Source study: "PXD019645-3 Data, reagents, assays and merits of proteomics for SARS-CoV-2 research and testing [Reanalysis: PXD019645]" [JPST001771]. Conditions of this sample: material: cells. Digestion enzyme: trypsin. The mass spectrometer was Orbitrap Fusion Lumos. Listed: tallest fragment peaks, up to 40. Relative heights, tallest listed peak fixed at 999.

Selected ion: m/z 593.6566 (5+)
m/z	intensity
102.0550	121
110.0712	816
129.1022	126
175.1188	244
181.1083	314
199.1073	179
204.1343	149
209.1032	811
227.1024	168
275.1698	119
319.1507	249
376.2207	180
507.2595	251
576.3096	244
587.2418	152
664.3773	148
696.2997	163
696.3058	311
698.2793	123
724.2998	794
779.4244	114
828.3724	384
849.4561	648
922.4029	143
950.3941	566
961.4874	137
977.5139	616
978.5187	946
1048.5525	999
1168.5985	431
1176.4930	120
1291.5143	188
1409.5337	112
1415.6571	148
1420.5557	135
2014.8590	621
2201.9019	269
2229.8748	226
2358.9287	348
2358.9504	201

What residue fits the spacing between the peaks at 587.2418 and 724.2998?
That is a gap of 137.0580, so it matches histidine (H) (residue mass 137.0589).

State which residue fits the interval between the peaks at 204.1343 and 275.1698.
Gap of 71.0355 observed, consistent with residue mass 71.0371 for alanine (A).

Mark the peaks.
{"y2": 204.1343, "y3": 275.1698, "y4": 376.2207, "y5": 507.2595, "y12": 1415.6571, "y17": 2014.8590, "b5": 587.2418, "b6": 724.2998, "b8": 950.3941, "b10": 1176.4930, "b11": 1291.5143, "b12": 1420.5557, "b17^3": 698.2793, "b18": 2229.8748, "b19": 2358.9287, "y1-H2O": 129.1022, "y14-H2O^2": 828.3724, "a6": 696.3058, "a8": 922.4029, "a18": 2201.9019, "int. PE-CO": 199.1073, "int. PE": 227.1024, "imm. E": 102.0550, "imm. H": 110.0712}

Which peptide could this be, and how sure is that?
{"DREEGHPEPEDEEEEREHEVMTAGK": 0.99}

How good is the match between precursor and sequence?
We calculate m/z 593.6568, so the error is -0.3 ppm.

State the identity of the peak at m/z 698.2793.
The ion observed at m/z 698.2793 is b17^3. It represents the first 17 residues (DREEGHPEPEDEEEERE), charge 3+.

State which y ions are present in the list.
y2, y3, y4, y5, y12 and y17.